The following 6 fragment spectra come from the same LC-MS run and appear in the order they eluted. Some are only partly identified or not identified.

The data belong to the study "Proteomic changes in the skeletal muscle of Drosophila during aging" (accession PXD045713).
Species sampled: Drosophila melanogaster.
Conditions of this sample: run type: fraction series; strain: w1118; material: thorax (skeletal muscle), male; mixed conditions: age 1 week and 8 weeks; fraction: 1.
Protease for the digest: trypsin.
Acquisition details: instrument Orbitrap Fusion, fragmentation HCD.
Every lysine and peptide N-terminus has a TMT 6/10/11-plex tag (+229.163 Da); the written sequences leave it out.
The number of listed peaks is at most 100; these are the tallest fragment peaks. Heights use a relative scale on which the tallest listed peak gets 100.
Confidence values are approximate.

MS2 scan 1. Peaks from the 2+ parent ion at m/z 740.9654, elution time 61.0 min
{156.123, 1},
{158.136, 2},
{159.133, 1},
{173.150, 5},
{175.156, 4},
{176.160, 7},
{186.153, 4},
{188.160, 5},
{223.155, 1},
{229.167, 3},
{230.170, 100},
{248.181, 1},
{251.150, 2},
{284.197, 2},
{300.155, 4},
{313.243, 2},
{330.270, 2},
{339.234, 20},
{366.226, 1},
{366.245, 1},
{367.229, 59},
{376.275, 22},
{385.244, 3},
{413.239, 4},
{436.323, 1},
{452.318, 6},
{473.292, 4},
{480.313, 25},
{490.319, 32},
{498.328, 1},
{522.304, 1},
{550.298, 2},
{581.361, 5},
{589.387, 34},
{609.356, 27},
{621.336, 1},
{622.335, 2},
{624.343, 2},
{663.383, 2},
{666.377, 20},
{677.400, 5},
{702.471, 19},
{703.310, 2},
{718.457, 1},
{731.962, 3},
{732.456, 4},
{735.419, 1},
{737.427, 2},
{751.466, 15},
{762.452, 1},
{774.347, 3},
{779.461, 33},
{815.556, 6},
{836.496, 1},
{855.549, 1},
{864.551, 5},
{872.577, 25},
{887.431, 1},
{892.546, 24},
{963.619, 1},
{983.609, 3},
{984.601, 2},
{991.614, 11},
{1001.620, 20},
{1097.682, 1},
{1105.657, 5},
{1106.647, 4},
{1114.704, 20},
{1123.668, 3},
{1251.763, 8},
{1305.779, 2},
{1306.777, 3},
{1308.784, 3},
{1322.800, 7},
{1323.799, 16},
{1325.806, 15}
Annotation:
376.275: y1 +K
490.319: y2 +N
589.387: y3 +V
702.471: y4 +I
815.556: y5 +L
872.577: y6 +G
1001.620: y7 +E
1114.704: y8 +L
367.229: b1 +H
480.313: b2 +L
609.356: b3 +E
666.377: b4 +G
779.461: b5 +L
892.546: b6 +I
991.614: b7 +V
1105.657: b8 +N
473.292: y2-NH3
855.549: y6-NH3
983.609: y7-H2O
984.601: y7-NH3
1097.682: y8-NH3
339.234: a1
452.318: a2
581.361: a3
751.466: a5
864.551: a6
963.619: a7
731.962: precursor-H2O²⁺
732.456: precursor-NH3²⁺
284.197: int GLI
300.155: int LEG
413.239: int LEGL
230.170: whole tag
Leading candidate: HLEGLIVNK
Match confidence: very high, 99%
Cleavages seen: 8 of 8
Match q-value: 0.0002

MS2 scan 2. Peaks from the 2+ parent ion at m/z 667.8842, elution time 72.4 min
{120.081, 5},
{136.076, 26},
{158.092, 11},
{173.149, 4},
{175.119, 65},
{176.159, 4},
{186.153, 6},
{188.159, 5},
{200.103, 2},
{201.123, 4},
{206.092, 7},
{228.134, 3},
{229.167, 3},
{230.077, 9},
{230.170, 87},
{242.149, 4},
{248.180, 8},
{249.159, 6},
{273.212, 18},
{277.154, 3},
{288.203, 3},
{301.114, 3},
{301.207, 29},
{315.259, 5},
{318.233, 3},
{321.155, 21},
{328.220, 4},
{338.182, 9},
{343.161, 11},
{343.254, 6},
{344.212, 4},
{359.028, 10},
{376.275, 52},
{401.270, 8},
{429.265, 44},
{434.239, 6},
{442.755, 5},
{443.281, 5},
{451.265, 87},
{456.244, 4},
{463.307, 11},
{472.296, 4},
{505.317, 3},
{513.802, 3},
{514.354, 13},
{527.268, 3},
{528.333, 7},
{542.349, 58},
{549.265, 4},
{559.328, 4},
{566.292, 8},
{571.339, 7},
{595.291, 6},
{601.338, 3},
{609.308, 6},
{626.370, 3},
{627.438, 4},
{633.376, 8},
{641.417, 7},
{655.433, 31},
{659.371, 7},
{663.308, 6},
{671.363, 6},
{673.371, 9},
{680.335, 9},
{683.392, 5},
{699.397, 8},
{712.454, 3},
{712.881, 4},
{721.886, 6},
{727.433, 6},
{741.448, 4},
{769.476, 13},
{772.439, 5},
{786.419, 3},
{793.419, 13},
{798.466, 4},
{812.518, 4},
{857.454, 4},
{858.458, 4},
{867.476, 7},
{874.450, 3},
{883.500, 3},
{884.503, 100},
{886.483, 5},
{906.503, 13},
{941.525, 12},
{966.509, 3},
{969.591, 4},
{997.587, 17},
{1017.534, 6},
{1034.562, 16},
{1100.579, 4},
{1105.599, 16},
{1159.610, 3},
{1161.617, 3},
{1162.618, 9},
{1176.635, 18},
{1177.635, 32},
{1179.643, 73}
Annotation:
175.119: y1 +R
338.182: y2 +Y
451.265: y3 +L
566.292: y4 +D
680.335: y5 +N
793.419: y6 +I
906.503: y7 +L
1034.562: y8 +Q
301.207: b1 +A
429.265: b2 +Q
542.349: b3 +L
655.433: b4 +I
769.476: b5 +N
884.503: b6 +D
997.587: b7 +L
158.092: y1-NH3
321.155: y2-NH3
434.239: y3-NH3
549.265: y4-NH3
663.308: y5-NH3
1017.534: y8-NH3
867.476: b6-NH3
273.212: a1
401.270: a2
514.354: a3
627.438: a4
969.591: a7
659.371: precursor-NH3²⁺
228.134: int IN
230.077: int ND
242.149: int QL
249.159: int LY-CO
277.154: int LY
343.161: int IND
456.244: int LIND
136.076: immonium Y
230.170: whole tag
Leading candidate: AQLINDLYR
Match confidence: very high, 99%
Cleavages seen: 8 of 8
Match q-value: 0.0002
Looks chimeric with: IESNVNVDVAVGAEK/3 at m/z 668.05, with y1 376.275, b2 472.296, y2 505.317, b3 559.328, y4 633.376, b4 673.371, b5 772.439, b6 886.483, b8 1100.579

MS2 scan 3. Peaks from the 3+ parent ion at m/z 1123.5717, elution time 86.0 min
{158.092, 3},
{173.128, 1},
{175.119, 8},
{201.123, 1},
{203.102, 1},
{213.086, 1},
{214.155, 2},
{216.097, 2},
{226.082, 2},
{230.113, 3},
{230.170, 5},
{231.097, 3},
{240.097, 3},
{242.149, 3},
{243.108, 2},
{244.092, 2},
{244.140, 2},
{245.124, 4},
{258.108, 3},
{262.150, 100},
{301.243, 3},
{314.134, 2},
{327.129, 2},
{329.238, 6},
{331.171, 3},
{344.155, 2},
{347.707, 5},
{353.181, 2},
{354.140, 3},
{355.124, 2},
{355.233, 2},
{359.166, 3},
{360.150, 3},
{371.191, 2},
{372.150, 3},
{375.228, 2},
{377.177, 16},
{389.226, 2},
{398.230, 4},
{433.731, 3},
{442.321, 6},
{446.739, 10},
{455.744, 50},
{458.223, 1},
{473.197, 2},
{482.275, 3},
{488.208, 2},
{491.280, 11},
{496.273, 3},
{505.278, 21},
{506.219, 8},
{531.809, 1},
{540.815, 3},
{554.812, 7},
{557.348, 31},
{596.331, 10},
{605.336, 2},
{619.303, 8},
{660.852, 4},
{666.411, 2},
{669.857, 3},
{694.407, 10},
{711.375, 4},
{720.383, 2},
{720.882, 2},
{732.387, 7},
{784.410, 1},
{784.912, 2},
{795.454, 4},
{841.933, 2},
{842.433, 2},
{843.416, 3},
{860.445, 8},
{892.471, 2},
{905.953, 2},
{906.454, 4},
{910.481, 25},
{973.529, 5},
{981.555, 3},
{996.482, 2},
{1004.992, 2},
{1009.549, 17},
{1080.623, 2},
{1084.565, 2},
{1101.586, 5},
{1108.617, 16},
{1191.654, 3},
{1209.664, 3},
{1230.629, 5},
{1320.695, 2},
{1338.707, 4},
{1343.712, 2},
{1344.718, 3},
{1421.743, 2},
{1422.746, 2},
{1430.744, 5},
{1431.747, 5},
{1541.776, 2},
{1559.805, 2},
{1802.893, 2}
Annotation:
175.119: y1 +R
262.150: y2 +S
377.177: y3 +D
506.219: y4 +E
619.303: y5 +L
732.387: y6 +L
860.445: y7 +Q
973.529: y8 +I
1101.586: y9 +Q
1230.629: y10 +E
1343.712: y11 +L
1430.744: y12 +S
329.238: b1 +V
442.321: b2 +I
557.348: b3 +D
694.407: b4 +H
347.707: b4²⁺
795.454: b5 +T
398.230: b5²⁺
910.481: b6 +D
455.744: b6²⁺
1009.549: b7 +V
505.278: b7²⁺
1108.617: b8 +V
554.812: b8²⁺
1209.664: b9 +T
605.336: b9²⁺
1338.707: b10 +E
669.857: b10²⁺
720.383: b11²⁺ +T
784.410: b12²⁺ +Q
905.953: b14²⁺ +NE
158.092: y1-NH3
244.140: y2-H2O
245.124: y2-NH3
359.166: y3-H2O
360.150: y3-NH3
488.208: y4-H2O
842.433: y7-H2O
843.416: y7-NH3
1084.565: y9-NH3
1541.776: y13-NH3
389.226: b5-H2O²⁺
892.471: b6-H2O
446.739: b6-H2O²⁺
496.273: b7-H2O²⁺
1191.654: b9-H2O
596.331: b9-H2O²⁺
1320.695: b10-H2O
660.852: b10-H2O²⁺
1421.743: b11-H2O
711.375: b11-H2O²⁺
1004.992: b16-NH3²⁺
301.243: a1
666.411: a4
981.555: a7
1080.623: a8
173.128: int VT-CO
201.123: int VT
203.102: int TE-CO
213.086: int TE-H2O
214.155: int QI-CO
216.097: int QS
226.082: int NE-H2O
230.113: int TQ
231.097: int TE
240.097: int EQ-H2O
242.149: int QI
243.108: int QN
244.092: int NE
258.108: int EQ
344.155: int TQN
353.181: int LEQ-H2O
354.140: int DHT
355.233: int IQL
371.191: int LEQ
372.150: int QNE
458.223: int EQSL
473.197: int ETQN
230.170: whole tag
720.882: b11²⁺ 13C
784.912: b12²⁺ 13C
906.454: b14²⁺ 13C
1344.718: y11 13C
1422.746: b11-H2O 13C
1431.747: y12 13C
Leading candidate: VIDHTDVVTETQNEQSLEQIQLLEDSR
Match confidence: very high, 99%
Cleavages seen: 25 of 26
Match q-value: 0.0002

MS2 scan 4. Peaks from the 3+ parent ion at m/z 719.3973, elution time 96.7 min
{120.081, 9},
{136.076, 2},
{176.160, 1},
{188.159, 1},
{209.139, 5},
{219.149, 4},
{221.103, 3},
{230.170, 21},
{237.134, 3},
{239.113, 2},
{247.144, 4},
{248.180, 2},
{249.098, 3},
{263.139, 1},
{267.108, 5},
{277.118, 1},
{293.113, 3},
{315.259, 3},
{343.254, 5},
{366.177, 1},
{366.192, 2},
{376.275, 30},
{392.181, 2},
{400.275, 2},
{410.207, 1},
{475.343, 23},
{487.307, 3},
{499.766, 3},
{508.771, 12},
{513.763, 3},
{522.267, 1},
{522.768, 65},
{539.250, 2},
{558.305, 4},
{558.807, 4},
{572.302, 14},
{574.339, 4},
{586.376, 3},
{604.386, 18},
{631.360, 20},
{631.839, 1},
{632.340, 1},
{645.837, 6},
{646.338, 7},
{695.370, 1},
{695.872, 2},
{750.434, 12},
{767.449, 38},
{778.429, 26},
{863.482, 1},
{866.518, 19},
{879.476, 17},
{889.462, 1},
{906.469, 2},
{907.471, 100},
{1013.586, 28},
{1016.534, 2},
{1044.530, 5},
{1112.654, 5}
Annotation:
376.275: y1 +K
475.343: y2 +V
604.386: y3 +E
767.449: y4 +Y
866.518: y5 +V
1013.586: y6 +F
1112.654: y7 +V
343.254: b1 +I
400.275: b2 +G
487.307: b3 +S
574.339: b4 +S
631.360: b5 +G
778.429: b6 +F
907.471: b7 +E
1044.530: b8 +H
522.768: b8²⁺
572.302: b9²⁺ +V
645.837: b10²⁺ +F
695.370: b11²⁺ +V
586.376: y3-H2O
889.462: b7-H2O
513.763: b8-H2O²⁺
315.259: a1
750.434: a6
879.476: a7
1016.534: a8
209.139: int HV-CO
219.149: int VF-CO
237.134: int HV
239.113: int EH-CO
247.144: int VF
249.098: int EH-H2O
263.139: int VY
267.108: int EH
277.118: int FE
293.113: int YE
366.177: int EHV
392.181: int VYE
410.207: int FVY
539.250: int FVYE
120.081: immonium F
136.076: immonium Y
230.170: whole tag
646.338: b10²⁺ 13C
695.872: b11²⁺ 13C
Leading candidate: IGSSGFEHVFVYEVK
Match confidence: very high, 99%
Cleavages seen: 14 of 14
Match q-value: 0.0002

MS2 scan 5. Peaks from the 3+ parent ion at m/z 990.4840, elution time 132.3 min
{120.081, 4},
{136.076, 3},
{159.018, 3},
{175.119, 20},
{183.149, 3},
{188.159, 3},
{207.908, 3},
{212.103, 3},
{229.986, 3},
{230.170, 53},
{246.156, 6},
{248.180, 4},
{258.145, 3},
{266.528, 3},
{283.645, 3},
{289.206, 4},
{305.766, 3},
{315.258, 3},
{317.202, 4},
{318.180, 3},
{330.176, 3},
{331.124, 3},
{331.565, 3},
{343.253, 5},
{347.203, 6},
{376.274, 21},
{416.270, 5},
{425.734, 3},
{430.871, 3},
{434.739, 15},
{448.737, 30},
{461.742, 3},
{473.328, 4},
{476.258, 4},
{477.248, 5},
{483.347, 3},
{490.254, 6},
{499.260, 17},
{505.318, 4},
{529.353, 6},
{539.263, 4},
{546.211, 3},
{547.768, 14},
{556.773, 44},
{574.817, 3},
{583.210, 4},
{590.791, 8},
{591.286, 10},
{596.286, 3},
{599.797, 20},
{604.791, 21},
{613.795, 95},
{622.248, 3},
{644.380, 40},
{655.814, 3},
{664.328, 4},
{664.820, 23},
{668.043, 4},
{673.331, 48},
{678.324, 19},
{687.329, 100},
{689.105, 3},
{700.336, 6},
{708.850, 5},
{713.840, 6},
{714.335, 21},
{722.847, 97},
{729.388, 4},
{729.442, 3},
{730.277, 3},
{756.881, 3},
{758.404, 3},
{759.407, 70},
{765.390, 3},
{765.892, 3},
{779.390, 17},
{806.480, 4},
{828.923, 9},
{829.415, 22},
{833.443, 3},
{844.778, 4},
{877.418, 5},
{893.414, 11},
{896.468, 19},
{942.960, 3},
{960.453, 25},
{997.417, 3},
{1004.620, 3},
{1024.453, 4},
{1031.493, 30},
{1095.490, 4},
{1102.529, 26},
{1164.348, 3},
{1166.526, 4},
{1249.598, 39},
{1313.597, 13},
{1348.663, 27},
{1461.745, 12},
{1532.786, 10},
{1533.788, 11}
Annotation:
175.119: y1 +R
246.156: y2 +A
347.203: y3 +T
877.418: y8
1024.453: y9 +M[Oxidation]
1095.490: y10 +A
1166.526: y11 +A
1313.597: y12 +F
317.202: b1 +S
416.270: b2 +V
529.353: b3 +L
644.380: b4 +D
759.407: b5 +D
896.468: b6 +H
448.737: b6²⁺
499.260: b7²⁺ +T
556.773: b8²⁺ +D
613.795: b9²⁺ +N
687.329: b10²⁺ +F
722.847: b11²⁺ +A
779.390: b12²⁺ +I
828.923: b13²⁺ +V
330.176: y3-NH3
960.453: y9-CH4SO
1031.493: y10-CH4SO
1102.529: y11-CH4SO
1249.598: y12-CH4SO
1348.663: y13-CH4SO
1461.745: y14-CH4SO
1532.786: y15-CH4SO
490.254: b7-H2O²⁺
547.768: b8-H2O²⁺
604.791: b9-H2O²⁺
678.324: b10-H2O²⁺
713.840: b11-H2O²⁺
714.335: b11-NH3²⁺
289.206: a1
318.180: int VFA
331.124: int TDN
120.081: immonium F
230.170: whole tag
1533.788: y15-CH4SO 13C
Leading candidate: SVLDDHTDNFAIVFAAM[Oxidation]GVNMETAR
Match confidence: low, 60%
Other contenders: SVLDDHTDNFAIVFAAMGVNM[Oxidation]ETAR, low, 40%

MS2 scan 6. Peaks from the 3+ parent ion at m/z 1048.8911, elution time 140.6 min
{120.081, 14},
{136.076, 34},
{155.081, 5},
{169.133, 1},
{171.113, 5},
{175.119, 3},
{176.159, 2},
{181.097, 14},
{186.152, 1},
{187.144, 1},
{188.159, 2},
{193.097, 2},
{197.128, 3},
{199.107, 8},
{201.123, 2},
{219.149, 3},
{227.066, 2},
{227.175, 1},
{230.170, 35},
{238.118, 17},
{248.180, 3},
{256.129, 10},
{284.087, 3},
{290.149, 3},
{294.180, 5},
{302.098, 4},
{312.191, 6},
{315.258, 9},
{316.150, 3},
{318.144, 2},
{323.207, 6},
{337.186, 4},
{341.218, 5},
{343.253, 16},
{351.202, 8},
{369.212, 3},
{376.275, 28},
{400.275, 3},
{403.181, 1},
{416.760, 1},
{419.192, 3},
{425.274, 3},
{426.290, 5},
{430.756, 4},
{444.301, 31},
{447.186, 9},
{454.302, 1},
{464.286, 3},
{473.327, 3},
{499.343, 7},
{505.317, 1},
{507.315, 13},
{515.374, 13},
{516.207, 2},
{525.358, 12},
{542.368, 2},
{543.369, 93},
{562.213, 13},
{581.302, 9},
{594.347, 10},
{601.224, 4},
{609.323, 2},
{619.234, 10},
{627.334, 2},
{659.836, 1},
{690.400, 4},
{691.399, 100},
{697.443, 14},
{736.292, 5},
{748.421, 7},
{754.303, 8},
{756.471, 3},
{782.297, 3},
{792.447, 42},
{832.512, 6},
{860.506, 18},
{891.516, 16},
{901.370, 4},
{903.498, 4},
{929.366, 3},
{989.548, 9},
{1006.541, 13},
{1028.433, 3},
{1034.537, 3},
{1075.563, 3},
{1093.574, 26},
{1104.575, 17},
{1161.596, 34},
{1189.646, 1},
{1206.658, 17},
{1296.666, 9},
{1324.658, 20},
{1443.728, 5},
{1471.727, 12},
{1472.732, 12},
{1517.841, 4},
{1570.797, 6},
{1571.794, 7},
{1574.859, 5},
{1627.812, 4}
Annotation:
376.275: y1 +K
507.315: y2 +M
594.347: y3 +S
691.399: y4 +P
792.447: y5 +T
891.516: y6 +V
1006.541: y7 +D
1093.574: y8 +S
1206.658: y9 +L
1517.841: y12 +PTI
1574.859: y13 +G
343.253: b1 +I
444.301: b2 +T
543.369: b3 +V
697.443: b5 +PG
860.506: b6 +Y
989.548: b7 +E
1104.575: b8 +D
1161.596: b9 +G
1324.658: b10 +Y
1471.727: b11 +F
1570.797: b12 +V
1627.812: b13 +G
1075.563: y8-H2O
426.290: b2-H2O
525.358: b3-H2O
315.258: a1
515.374: a3
832.512: a6
1296.666: a10
1443.728: a11
155.081: int PG
169.133: int VP-CO
171.113: int PT-CO
181.097: int PT-H2O
197.128: int VP
199.107: int PT
201.123: int TV
227.175: int IL
238.118: int GPT-H2O
256.129: int GPT
284.087: int EDG-H2O
294.180: int PTI-H2O
302.098: int EDG
312.191: int PTI
316.150: int LSD
318.144: int PGY
369.212: int GPTI
403.181: int SDVT
425.274: int PTIL
447.186: int PGYE
562.213: int PGYED
619.234: int PGYEDG
627.334: int PTILSD
120.081: immonium F
136.076: immonium Y
230.170: whole tag
1472.732: b11 13C
1571.794: b12 13C
Leading candidate: ITVPGYEDGYFVGPTILSDVTPSMK
Match confidence: very high, 99%
Cleavages seen: 21 of 24
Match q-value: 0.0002